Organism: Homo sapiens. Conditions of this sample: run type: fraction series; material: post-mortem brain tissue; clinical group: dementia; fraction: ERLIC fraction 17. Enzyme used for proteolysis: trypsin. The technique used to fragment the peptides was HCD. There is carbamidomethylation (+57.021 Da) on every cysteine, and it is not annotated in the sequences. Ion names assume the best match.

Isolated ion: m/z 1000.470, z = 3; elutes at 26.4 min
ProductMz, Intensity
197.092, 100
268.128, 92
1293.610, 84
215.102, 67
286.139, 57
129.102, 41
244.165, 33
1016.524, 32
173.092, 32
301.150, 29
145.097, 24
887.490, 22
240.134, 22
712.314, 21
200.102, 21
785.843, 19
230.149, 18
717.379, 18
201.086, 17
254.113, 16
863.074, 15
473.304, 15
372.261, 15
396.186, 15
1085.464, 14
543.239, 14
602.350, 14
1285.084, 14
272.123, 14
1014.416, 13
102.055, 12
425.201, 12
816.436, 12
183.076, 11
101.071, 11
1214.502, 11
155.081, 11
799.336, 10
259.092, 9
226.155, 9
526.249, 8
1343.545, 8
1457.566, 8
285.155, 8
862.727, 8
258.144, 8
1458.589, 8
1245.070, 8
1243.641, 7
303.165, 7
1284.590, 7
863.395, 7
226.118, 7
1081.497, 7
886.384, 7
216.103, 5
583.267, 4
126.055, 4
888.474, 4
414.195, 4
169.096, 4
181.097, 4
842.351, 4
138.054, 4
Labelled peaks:
244.165  y2 +PK
372.261  y3 +K
473.304  y4 +T
602.350  y5 +E
717.379  y6 +D
816.436  y7 +V
887.490  y8 +A
1016.524  y9 +E
1243.641  y11 +NI
1081.497  y20^2
1245.070  y23^2 +PTE
1293.610  y24^2 +P
215.102  b2 +(ac)-AT
286.139  b3 +A
414.195  b4 +Q
129.102  y1-18
226.155  y2-18
1284.590  y24-18^2
1285.084  y24-17^2
197.092  b2-18
268.128  b3-18
396.186  b4-18
258.144  a3
145.097  TA-28 internal
155.081  TA-18 internal
173.092  TA internal
183.076  AE-18 internal
200.102  AQ internal
201.086  AE internal
226.118  QP internal
230.149  TK internal
259.092  EE internal
301.150  TAQ internal
425.201  PPTE internal
526.249  PPTET internal
583.267  PPTETG internal
101.071  imm Q
102.055  imm E
216.103  b2 M+1
Plausible peptides:
* (ac)-ATAQPPTETGESSQAEENIEAVDETKPK | 99%
Mods: acetylation on the N-terminus | Taxon: Homo sapiens | Precursor neutral mass: 2998.388 Da